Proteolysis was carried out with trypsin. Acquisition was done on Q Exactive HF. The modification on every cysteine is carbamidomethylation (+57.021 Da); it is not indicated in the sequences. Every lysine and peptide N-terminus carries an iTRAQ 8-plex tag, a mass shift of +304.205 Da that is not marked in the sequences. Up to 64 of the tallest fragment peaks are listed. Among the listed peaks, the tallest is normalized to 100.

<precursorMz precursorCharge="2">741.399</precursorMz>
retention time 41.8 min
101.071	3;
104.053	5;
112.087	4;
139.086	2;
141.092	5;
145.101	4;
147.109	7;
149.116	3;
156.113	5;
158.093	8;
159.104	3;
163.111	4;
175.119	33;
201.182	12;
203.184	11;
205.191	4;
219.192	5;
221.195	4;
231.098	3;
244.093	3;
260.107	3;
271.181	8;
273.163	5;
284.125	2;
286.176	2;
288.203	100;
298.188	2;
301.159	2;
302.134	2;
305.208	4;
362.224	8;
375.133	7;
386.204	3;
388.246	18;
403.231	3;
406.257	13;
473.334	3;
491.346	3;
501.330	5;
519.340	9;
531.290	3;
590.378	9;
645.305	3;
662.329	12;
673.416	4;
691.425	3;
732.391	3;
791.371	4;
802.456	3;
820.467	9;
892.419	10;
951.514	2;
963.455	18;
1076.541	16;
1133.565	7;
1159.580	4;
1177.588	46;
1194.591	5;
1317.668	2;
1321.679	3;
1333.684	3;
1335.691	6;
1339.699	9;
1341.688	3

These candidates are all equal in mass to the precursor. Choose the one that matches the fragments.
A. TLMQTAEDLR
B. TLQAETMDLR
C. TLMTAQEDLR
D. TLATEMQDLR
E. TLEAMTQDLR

D, namely TLATEMQDLR.

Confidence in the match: 0.99
Marked peaks: 288.203 y2; 1177.588 b8-NH3; 175.119 y1; 963.455 y8; 1076.541 y9; 406.257 b1; 662.329 y5; 892.419 y7; 519.340 b2; 820.467 b5; 590.378 b3; 158.093 y1-NH3; 271.181 y2-NH3; 375.133 internal-MQD; 104.053 imm M; 501.330 b2-H2O; 1194.591 b8; 791.371 y6; 112.087 imm R-NH3; 673.416 b4-H2O; 732.391 p-H2O++; 491.346 a2; 403.231 y3; 691.425 b4; 244.093 internal-QD; 386.204 y3-NH3; 802.456 b5-H2O; 231.098 internal-TE; 260.107 internal-MQ; 645.305 y5-NH3; 101.071 imm Q; 531.290 y4; 286.176 internal-LAT; 302.134 internal-ATE; 951.514 b6; 284.125 internal-ATE-H2O